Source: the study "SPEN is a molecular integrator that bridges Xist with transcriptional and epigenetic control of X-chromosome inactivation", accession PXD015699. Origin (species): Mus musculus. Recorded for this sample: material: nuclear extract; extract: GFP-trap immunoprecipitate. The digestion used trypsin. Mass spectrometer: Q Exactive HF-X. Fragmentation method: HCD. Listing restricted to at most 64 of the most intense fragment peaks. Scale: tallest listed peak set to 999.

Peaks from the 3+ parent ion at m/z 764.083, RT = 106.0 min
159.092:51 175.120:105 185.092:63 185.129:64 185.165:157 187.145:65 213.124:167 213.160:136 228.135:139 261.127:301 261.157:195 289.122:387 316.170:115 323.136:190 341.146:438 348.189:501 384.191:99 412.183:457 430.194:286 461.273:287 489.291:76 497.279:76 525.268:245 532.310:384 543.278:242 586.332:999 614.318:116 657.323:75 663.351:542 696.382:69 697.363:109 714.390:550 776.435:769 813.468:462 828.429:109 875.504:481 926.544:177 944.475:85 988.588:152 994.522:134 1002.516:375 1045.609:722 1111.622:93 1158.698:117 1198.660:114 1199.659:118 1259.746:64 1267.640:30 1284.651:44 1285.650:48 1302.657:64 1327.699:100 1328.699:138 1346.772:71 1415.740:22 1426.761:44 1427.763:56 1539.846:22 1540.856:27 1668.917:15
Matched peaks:
m/z 261.157: y2 +NK
m/z 348.189: y3 +S
m/z 461.273: y4 +L
m/z 532.310: y5 +A
m/z 663.351: y6 +M
m/z 776.435: y7 +I
m/z 875.504: y8 +V
m/z 988.588: y9 +L
m/z 1045.609: y10 +G
m/z 1158.698: y11 +L
m/z 1259.746: y12 +T
m/z 1346.772: y13 +S
m/z 430.194: b4
m/z 543.278: b5 +I
m/z 657.323: b6 +N
m/z 944.475: b9 +SSL
m/z 1302.657: b13
m/z 1415.740: b14 +L
m/z 341.146: b3-H2O
m/z 412.183: b4-H2O
m/z 525.268: b5-H2O
m/z 1284.651: b13-H2O
m/z 185.129: internal AI
m/z 185.165: internal LV-CO
m/z 213.160: internal LV
m/z 228.135: internal IN
m/z 316.170: internal IMA
m/z 1285.650: b13-H2O isotope
Top candidate: ETQAINSSLSTLGLVIMALSNK
Confidence: 0.99
Monoisotopic mass: 2289.2250 Da | Bond coverage: 15 of 21 | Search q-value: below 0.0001 | Observed mass: 2289.227 Da | Order taken from the database: E1-A4, S7-L9, N21-K22